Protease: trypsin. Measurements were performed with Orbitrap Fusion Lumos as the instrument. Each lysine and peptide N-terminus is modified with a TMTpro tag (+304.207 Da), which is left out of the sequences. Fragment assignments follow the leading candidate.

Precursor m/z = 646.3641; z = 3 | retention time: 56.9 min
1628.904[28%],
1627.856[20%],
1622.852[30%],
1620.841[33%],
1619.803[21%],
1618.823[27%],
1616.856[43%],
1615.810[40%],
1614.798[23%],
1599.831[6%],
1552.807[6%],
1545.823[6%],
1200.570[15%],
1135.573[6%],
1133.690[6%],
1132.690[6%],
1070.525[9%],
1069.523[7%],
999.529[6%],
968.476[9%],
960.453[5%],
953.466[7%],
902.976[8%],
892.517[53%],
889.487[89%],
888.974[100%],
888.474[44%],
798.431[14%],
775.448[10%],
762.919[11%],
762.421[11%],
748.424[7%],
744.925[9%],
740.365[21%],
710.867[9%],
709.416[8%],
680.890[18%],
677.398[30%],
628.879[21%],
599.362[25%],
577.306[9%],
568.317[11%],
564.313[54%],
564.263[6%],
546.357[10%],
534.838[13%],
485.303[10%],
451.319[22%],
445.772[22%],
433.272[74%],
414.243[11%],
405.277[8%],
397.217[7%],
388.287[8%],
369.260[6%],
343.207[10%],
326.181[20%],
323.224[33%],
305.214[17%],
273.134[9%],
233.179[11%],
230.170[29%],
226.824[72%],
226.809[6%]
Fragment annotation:
* 343.207 = y3
* 414.243 = y4
* 577.306 = y5
* 740.365 = y6
* 968.476 = y8
* 1069.523 = y9
* 1200.570 = y10
* 369.260 = b1 2+
* 485.303 = b3 2+
* 534.838 = b4 2+
* 599.362 = b5 2+
* 680.890 = b6 2+
* 762.421 = b7 2+
* 326.181 = y3-NH3
* 397.217 = y4-NH3
* 305.214 = cleaved tag
* 762.919 = b7 2+ 13C
* 1070.525 = y9 13C
Ranked matches: {"KMTVEYYAPAR": "fairly confident, 90%"}
Modifications: only the fixed ones
Molecular formula: C76[13C]14H143N17[15N]4O23S
Calculated mass: 1936.0737 Da
Backbone bonds with an ion: 8 of 10
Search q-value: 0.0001